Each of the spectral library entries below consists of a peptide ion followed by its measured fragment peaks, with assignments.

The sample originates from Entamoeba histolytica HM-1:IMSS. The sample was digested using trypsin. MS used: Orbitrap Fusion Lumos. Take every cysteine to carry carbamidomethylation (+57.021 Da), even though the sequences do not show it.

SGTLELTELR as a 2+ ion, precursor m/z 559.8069
{117.066, 29} (a2)
{120.081, 111}
{129.102, 89}
{130.086, 29}
{131.129, 18}
{136.076, 91}
{143.118, 41}
{145.061, 69} (b2)
{147.113, 50}
{158.092, 28} (y1-17)
{159.077, 27} (internal GT)
{159.091, 46}
{169.134, 68}
{171.113, 27}
{173.128, 50}
{175.119, 171} (y1)
{183.113, 23}
{183.149, 41}
{187.144, 201} (internal TL-28)
{197.128, 68} (internal TL-18)
{200.103, 128}
{201.087, 34}
{201.123, 34}
{202.083, 24}
{211.144, 24}
{215.139, 127} (internal TL)
{218.114, 70} (a3)
{221.145, 23}
{226.155, 31}
{228.098, 182} (b3-18)
{231.098, 25} (internal TE)
{243.134, 105} (internal LE)
{244.213, 308}
{246.109, 298} (b3)
{254.150, 44}
{271.177, 28} (y2-17)
{288.203, 222} (y2)
{300.203, 72}
{313.187, 164}
{323.172, 19}
{326.171, 45} (internal TLE-18)
{331.198, 34} (a4)
{339.129, 19}
{341.182, 94} (b4-18)
{344.182, 51} (internal TLE)
{359.193, 29} (b4)
{417.246, 74} (y3)
{442.228, 19}
{452.214, 32}
{460.288, 33}
{470.226, 62} (b5-18)
{478.774, 42} (y8-18^2)
{488.235, 35} (b5)
{507.284, 24} (y9-18^2)
{518.293, 362} (y4)
{528.789, 20}
{631.377, 708} (y5)
{736.396, 24}
{742.409, 122} (y6-18)
{760.419, 1000} (y6)
{865.441, 22}
{873.503, 385} (y7)
{974.551, 42} (y8)
{994.486, 45}
Reliability: 99%

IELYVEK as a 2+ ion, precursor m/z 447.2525
{102.055, 284} (immonium E)
{110.071, 110}
{120.081, 308}
{129.066, 76}
{129.102, 301} (y1-18)
{130.086, 157} (y1-17)
{136.076, 440} (immonium Y)
{147.113, 350} (y1)
{149.023, 62}
{149.045, 140}
{157.133, 93}
{167.055, 142}
{169.052, 52}
{173.128, 69}
{175.119, 316}
{185.129, 69}
{186.087, 68}
{195.076, 122}
{197.128, 77}
{201.123, 73}
{213.087, 122}
{215.139, 858} (a2)
{223.063, 61}
{229.118, 94}
{231.097, 226}
{235.144, 77}
{240.134, 97}
{241.082, 166}
{243.134, 615} (b2)
{244.213, 228}
{249.160, 157}
{258.145, 306} (y2-18)
{259.092, 128}
{263.139, 78}
{271.176, 74}
{276.155, 414} (y2)
{277.155, 352}
{288.203, 220}
{300.203, 118}
{326.171, 65}
{341.018, 58}
{343.015, 218}
{354.166, 179}
{356.219, 60} (b3)
{359.028, 253}
{361.026, 1000}
{369.728, 55}
{375.224, 383} (y3)
{388.186, 96} (internal ELY-18)
{392.180, 63} (internal YVE)
{406.197, 208} (internal ELY)
{431.087, 62}
{451.266, 546}
{469.214, 60}
{505.266, 99} (internal ELYV)
{522.303, 782}
{528.314, 54}
{538.286, 334} (y4)
{547.308, 52}
{635.386, 580}
{651.370, 656} (y5)
{762.403, 135} (y6-18)
{764.430, 53}
{780.412, 643} (y6)
Reliability: 99%

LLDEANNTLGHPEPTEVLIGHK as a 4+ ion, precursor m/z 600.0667
{167.093, 71} (internal GH-28)
{173.092, 39}
{178.061, 41}
{181.061, 116}
{183.113, 39}
{186.087, 55} (internal AN)
{187.108, 49}
{195.088, 185} (internal GH)
{199.071, 75}
{199.108, 54} (internal PT)
{199.181, 1000} (a2)
{201.123, 82} (internal LD-28)
{204.135, 52}
{215.139, 158} (internal TL)
{217.082, 434} (internal DE-28)
{227.103, 78} (internal PE)
{227.176, 294} (b2)
{229.093, 37} (internal NN)
{229.118, 106} (internal LD)
{243.134, 94}
{244.165, 45}
{244.213, 148}
{245.077, 539} (internal DE)
{266.161, 50} (y2-18)
{284.170, 98} (y2)
{300.203, 53}
{306.156, 43}
{308.172, 123} (internal LGH)
{316.114, 132} (internal DEA)
{341.193, 243} (y3)
{342.201, 118} (b3)
{358.161, 49} (internal LDE)
{390.212, 47}
{409.219, 37} (internal TLGH)
{421.183, 44} (internal GHPE)
{454.277, 234} (y4)
{497.291, 104} (y9^2)
{523.262, 39}
{539.262, 38}
{567.361, 241} (y5)
{610.338, 71} (y11^2)
{637.303, 54}
{666.428, 109} (y6)
{678.867, 64} (y12^2)
{707.380, 98} (y13^2)
{708.345, 46}
{763.919, 116} (y14^2)
{795.472, 62} (y7)
{814.444, 119} (y15^2)
{862.956, 81} (y16-17^2)
{871.467, 152} (y16^2)
{919.978, 85} (y17-17^2)
{928.487, 160} (y17^2)
{934.464, 38}
{955.494, 90} (y18-17^2)
{956.398, 94}
{964.005, 188} (y18^2)
{993.572, 238} (y9)
{1029.025, 42} (b19^2)
{1034.517, 46}
{1073.562, 40}
{1086.041, 37} (y20^2)
{1201.660, 47} (y11-18)
{1219.668, 435} (y11)
Reliability: 99%

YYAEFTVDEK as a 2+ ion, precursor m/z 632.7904
{136.076, 1000} (immonium Y)
{147.113, 57} (y1)
{159.092, 39}
{173.092, 19} (internal AE-28)
{173.128, 14} (internal TV-28)
{201.087, 39} (internal AE)
{201.123, 10} (internal TV)
{207.113, 29} (internal YA-28)
{215.139, 20}
{226.155, 10}
{230.113, 12}
{231.112, 12} (internal FT-18)
{235.107, 24} (internal YA)
{240.134, 14}
{244.166, 92}
{244.213, 148}
{249.123, 20} (internal FT)
{254.118, 11}
{258.145, 56} (y2-18)
{276.155, 82} (y2)
{277.118, 10} (internal EF)
{299.139, 511} (a2)
{300.203, 150}
{316.150, 17} (internal TVD)
{327.134, 129} (b2)
{340.198, 19}
{348.155, 24} (internal AEF)
{360.156, 17}
{364.150, 17} (internal YAE)
{373.172, 13} (y3-18)
{391.182, 105} (y3)
{398.171, 32} (b3)
{430.245, 21}
{431.193, 38}
{449.203, 32} (internal AEFT)
{459.224, 11}
{463.218, 25} (internal FTVD)
{490.251, 54} (y4)
{530.261, 19}
{570.408, 18}
{588.419, 92}
{591.298, 76} (y5)
{592.309, 13}
{614.400, 11}
{626.398, 19}
{663.298, 18}
{720.355, 11} (y6-18)
{738.366, 120} (y6)
{849.399, 28} (y7-18)
{867.408, 94} (y7)
{920.436, 20} (y8-18)
{938.445, 332} (y8)
{1101.509, 70} (y9)
Reliability: 99%

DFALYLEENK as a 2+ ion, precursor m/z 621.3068
{129.102, 429} (y1-18)
{130.086, 160} (y1-17)
{131.118, 103}
{136.076, 989} (immonium Y)
{147.113, 304} (y1)
{157.133, 172}
{173.128, 474}
{175.086, 67}
{175.119, 235}
{183.113, 214}
{183.149, 84}
{185.128, 121}
{187.144, 84}
{197.129, 85}
{199.180, 79}
{201.123, 607}
{211.108, 87}
{215.139, 97}
{226.119, 86}
{229.118, 192}
{235.108, 1000} (a2)
{235.144, 314}
{242.150, 295}
{243.134, 81}
{244.128, 84} (y2-17)
{244.213, 589}
{249.160, 124}
{260.196, 116}
{261.156, 187} (y2)
{263.103, 674} (b2)
{263.138, 87}
{277.155, 99}
{300.203, 284}
{302.085, 82}
{319.111, 300}
{324.192, 129}
{334.140, 448} (b3)
{341.219, 75}
{361.245, 114}
{384.211, 103}
{390.196, 83} (y3)
{432.281, 113}
{452.250, 77}
{489.281, 107}
{503.319, 194}
{513.351, 148}
{519.240, 142} (y4)
{574.355, 137}
{590.329, 98}
{602.873, 78}
{603.850, 146}
{630.358, 107}
{632.324, 210} (y5)
{652.379, 208}
{688.397, 110}
{702.898, 75}
{767.417, 152}
{795.388, 421} (y6)
{908.471, 206} (y7)
{914.511, 116}
{932.467, 79}
{977.553, 187}
{978.509, 161}
{979.507, 254} (y8)
Reliability: 99%